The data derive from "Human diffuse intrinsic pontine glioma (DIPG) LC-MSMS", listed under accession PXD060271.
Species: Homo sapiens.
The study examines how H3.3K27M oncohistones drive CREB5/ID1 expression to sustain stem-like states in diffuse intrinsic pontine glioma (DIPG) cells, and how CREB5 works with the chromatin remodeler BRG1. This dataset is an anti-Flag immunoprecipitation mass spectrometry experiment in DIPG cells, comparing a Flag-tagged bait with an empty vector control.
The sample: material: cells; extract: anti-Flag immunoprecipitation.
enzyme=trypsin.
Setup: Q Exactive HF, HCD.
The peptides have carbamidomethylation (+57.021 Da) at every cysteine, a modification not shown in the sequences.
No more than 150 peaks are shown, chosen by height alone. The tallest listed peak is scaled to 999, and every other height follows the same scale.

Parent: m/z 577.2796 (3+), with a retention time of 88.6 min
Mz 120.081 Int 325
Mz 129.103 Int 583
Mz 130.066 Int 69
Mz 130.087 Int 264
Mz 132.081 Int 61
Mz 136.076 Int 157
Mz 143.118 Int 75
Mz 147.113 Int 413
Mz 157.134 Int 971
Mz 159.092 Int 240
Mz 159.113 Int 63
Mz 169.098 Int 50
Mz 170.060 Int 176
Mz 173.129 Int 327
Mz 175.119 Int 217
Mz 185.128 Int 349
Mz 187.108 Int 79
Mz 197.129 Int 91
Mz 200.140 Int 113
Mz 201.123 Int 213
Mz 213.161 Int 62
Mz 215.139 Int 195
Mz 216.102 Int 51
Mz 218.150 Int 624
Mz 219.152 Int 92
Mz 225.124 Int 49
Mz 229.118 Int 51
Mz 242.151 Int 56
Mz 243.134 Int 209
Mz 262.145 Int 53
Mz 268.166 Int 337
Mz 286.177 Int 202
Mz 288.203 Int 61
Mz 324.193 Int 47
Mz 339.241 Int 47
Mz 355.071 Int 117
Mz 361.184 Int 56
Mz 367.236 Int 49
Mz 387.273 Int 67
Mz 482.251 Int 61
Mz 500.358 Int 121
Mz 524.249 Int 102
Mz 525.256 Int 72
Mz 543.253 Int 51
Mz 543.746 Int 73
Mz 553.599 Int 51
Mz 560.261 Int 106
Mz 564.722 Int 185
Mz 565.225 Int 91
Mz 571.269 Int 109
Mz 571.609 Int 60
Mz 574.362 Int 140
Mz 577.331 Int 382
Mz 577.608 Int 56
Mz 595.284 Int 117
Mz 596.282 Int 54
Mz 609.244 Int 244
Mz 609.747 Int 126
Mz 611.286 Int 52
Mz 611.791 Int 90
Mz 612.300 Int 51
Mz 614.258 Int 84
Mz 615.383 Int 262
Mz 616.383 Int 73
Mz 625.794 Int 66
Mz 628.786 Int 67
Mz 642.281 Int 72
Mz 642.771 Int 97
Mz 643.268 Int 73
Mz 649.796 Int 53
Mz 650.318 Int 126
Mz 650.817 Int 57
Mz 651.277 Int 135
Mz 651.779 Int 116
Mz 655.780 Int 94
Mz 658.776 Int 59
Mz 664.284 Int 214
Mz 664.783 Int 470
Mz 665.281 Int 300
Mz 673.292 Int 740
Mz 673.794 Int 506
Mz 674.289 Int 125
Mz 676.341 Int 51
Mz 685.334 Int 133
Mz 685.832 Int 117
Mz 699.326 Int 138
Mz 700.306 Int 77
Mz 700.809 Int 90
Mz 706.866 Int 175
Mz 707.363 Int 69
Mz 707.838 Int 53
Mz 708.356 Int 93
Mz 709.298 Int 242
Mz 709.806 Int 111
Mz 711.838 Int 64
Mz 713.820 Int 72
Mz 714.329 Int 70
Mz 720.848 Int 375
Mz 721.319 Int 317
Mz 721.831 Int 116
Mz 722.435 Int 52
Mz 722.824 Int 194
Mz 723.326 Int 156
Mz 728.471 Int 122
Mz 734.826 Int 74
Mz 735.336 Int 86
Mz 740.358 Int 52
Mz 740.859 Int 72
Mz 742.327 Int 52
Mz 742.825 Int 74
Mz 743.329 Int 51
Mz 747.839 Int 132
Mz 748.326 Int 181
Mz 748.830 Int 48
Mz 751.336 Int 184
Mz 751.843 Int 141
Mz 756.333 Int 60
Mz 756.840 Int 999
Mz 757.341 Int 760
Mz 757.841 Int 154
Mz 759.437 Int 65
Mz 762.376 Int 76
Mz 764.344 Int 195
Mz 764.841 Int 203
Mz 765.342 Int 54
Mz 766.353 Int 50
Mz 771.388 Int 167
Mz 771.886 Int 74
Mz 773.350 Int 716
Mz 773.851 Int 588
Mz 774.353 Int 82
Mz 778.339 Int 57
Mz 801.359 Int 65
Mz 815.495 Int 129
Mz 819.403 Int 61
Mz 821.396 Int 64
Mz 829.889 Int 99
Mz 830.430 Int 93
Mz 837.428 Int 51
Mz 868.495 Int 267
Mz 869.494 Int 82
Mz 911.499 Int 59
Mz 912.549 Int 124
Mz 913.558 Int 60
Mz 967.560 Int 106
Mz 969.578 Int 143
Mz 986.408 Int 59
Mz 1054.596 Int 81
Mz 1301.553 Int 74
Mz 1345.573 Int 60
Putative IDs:
1. ALTVPELTQQMFDAK, carrying a potassium ion in place of a proton (+37.956 Da) at an undetermined site, probability 90%
Marked peaks: {"120.081": "immonium F", "129.103": "y1-18", "130.087": "y1-17", "147.113": "y1", "157.134": "a2", "185.128": "b2", "200.140": "y2-18", "201.123": "y2-17", "218.150": "y2", "219.152": "y2 isotope", "268.166": "b3-18", "286.177": "b3", "367.236": "b4-18", "553.599": "y14(3+)", "571.269": "prec-18(3+)", "571.609": "prec-18(3+) isotope", "611.286": "y5", "664.284": "y11-18(2+)", "664.783": "y11-17(2+)", "665.281": "y11-17(2+) isotope", "673.292": "y11(2+)", "673.794": "y11(2+) isotope", "674.289": "y11(2+) 2nd isotope", "713.820": "y12-18(2+)", "721.319": "y6-18", "722.824": "y12(2+)", "723.326": "y12(2+) isotope", "762.376": "b7", "764.344": "y13-18(2+)", "764.841": "y13-17(2+)", "765.342": "y13-17(2+) isotope", "773.350": "y13(2+)", "773.851": "y13(2+) isotope", "774.353": "y13(2+) 2nd isotope", "821.396": "y14-17(2+)", "829.889": "y14(2+)", "1345.573": "y11"}